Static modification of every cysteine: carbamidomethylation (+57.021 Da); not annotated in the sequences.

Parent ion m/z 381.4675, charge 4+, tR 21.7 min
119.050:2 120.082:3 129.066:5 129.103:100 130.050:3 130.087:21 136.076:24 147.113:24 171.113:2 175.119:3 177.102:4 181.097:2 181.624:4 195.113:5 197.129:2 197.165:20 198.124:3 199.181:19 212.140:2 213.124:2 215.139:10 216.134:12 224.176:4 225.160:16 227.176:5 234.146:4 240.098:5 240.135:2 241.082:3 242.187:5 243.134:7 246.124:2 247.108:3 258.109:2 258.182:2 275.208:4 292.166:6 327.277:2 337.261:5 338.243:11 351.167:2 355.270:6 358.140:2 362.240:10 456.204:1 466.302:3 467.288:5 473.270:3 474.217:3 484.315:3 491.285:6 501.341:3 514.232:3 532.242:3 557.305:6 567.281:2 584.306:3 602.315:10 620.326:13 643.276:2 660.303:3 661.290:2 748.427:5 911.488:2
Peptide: KLLEQYKEESKK [99%]
Mods: none
Error: +0.4 ppm
Share of listed intensity explained: 79%
Precursor neutral mass: 1521.841 Da
Residues whose order the peaks leave open: K1-L2
Labelled peaks:
y1-H2O 129.103
y1-NH3 130.087
imm. Y 136.076
y1 147.113
y3(2+) 181.624
internal SK-H2O 198.124
internal LL-CO 199.181
internal LE-CO 215.139
internal SK 216.134
b2-H2O 224.176
b2-NH3 225.160
internal LL 227.176
b4-NH3(2+) 234.146
internal EQ-H2O 240.098
b2 242.187
internal LE 243.134
internal EQ 258.109
y2-NH3 258.182
y2 275.208
internal YK 292.166
a3 327.277
b3-H2O 337.261
b3-NH3 338.243
b3 355.270
y3 362.240
b4-H2O 466.302
b4-NH3 467.288
y4-H2O 473.270
internal KEES 474.217
b4 484.315
y4 491.285
y5-H2O 602.315
y5 620.326
y6 748.427
y7 911.488

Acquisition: The biological source of the sample is Homo sapiens. Precursor fragmentation: HCD.